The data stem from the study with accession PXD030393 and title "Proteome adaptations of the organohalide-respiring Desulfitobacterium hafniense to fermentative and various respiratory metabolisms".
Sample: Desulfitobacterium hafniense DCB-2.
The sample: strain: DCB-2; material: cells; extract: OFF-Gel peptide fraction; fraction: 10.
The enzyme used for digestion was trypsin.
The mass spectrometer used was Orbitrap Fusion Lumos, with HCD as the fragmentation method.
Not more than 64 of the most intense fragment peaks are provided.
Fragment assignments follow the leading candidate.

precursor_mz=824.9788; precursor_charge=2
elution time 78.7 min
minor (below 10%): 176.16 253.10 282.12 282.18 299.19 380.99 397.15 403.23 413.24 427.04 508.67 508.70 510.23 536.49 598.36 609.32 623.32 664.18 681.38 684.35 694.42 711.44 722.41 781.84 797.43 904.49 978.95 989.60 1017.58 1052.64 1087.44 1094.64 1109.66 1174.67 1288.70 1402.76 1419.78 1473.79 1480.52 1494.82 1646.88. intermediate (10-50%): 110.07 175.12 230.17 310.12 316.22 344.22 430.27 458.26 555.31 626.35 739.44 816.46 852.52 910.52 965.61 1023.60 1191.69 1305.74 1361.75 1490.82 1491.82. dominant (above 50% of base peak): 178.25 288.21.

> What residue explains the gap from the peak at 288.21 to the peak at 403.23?
A residue mass of 115.03, that of aspartate (D), matches the observed gap of 115.02.

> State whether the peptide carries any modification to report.
Yes, the peptide bears a TMT 6/10/11-plex tag on the N-terminus.

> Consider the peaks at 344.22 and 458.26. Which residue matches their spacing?
A gap of 114.04 fits asparagine (N), residue mass 114.04.

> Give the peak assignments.
175.12 (y(1) +R), 288.21 (y(2) +L), 403.23 (y(3) +D), 684.35 (y(6) +SGH), 797.43 (y(7) +I), 910.52 (y(8) +L), 1023.60 (y(9) +I), 1094.64 (y(10) +A), 1191.69 (y(11) +P), 1305.74 (y(12) +N), 344.22 (b(1) +(tmt)-N), 458.26 (b(2) +N), 555.31 (b(3) +P), 626.35 (b(4) +A), 739.44 (b(5) +I), 852.52 (b(6) +L), 965.61 (b(7) +I), 1052.64 (b(8) +S), 1109.66 (b(9) +G), 1361.75 (b(11) +HD), 681.38 (b(11)++), 1174.67 (y(11)-NH3), 1288.70 (y(12)-NH3), 609.32 (b(4)-NH3), 722.41 (b(5)-NH3), 316.22 (a(1)), 430.27 (a(2)), 598.36 (a(4)), 711.44 (a(5)), 816.46 (parent-NH3++), 253.10 (HD internal), 282.12 (SGH internal), 282.18 (PAI internal), 310.12 (GHD internal), 397.15 (SGHD internal), 110.07 (H immonium), 230.17 (cleaved tag)

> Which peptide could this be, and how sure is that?
(tmt)-NNPAILISGHDLR
How sure: 99%
Not ruled out: none in contention